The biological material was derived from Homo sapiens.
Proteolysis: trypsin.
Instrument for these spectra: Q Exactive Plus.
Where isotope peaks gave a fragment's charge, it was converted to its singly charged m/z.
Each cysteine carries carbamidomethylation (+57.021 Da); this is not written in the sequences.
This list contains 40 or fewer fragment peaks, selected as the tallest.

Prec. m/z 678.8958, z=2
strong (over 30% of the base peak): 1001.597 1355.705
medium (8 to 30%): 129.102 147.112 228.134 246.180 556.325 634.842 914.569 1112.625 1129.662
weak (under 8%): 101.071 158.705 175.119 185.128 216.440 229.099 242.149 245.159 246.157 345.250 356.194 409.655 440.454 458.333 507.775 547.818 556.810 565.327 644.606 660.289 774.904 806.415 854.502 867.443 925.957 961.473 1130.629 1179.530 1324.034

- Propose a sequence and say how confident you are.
  AGVQSGTNALLVVK
Estimated probability: 0.99

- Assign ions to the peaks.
  147.112 y1, 246.180 y2, 345.250 y3, 458.333 y4, 914.569 y9, 1001.597 y10, 1129.662 y11, 565.327 y11(2+), 228.134 b3, 356.194 b4, 129.102 y1-18, 1112.625 y11-17, 556.325 y11-18(2+), 556.810 y11-17(2+), 101.071 a2, 185.128 internal-AL

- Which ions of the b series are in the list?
  b3 and b4.

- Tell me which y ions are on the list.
  y1, y2, y3, y4, y9, y10 and y11.

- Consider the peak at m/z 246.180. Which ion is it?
  m/z: 246.180 | Ion: y2 | Description: the last 2 residues (VK), charge 1+